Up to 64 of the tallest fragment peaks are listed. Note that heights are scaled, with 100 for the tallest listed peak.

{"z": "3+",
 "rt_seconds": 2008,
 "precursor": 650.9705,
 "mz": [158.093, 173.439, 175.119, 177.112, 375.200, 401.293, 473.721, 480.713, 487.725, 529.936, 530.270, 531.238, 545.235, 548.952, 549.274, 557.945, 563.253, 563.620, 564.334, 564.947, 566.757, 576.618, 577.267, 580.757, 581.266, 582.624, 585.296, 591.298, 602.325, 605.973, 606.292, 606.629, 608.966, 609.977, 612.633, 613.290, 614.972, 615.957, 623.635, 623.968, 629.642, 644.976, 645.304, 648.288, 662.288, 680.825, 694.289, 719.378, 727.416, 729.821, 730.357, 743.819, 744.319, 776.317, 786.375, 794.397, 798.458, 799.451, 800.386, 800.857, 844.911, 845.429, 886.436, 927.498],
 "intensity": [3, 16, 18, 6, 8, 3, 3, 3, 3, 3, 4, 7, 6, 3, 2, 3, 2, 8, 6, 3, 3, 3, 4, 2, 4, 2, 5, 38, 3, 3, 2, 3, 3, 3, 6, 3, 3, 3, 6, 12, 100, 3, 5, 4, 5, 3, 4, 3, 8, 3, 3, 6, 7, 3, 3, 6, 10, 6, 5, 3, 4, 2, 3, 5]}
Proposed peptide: DM(ox)TGAVLGPQEAYYIIR with a calcium ion in place of two protons (+37.947 Da) (unlocalised)
Confidence: 0.90
Species: Fusobacterium nucleatum
Peak identities: 158.093 is y(1)-NH3, 175.119 is y(1), 401.293 is y(3), 529.936 is y(14)^3, 530.270 is y(14)^3 isotope, 563.620 is y(15)^3, 629.642 is parent-CH4SO^3, 644.976 is parent-H2O^3, 645.304 is parent-NH3^3, 680.825 is y(11)^2, 727.416 is y(5), 730.357 is y(12)^2, 794.397 is y(14)^2, 798.458 is y(6), 844.911 is y(15)^2

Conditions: The sample was prepared from Fusobacterium nucleatum subsp. nucleatum ATCC 23726. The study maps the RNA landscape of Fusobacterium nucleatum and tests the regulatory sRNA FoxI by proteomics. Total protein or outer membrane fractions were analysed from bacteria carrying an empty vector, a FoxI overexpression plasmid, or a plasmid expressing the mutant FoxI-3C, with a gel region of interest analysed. Experimental condition: strain: ATCC 23726. For digestion, trypsin was used. Acquisition details: instrument Orbitrap Fusion, fragmentation HCD.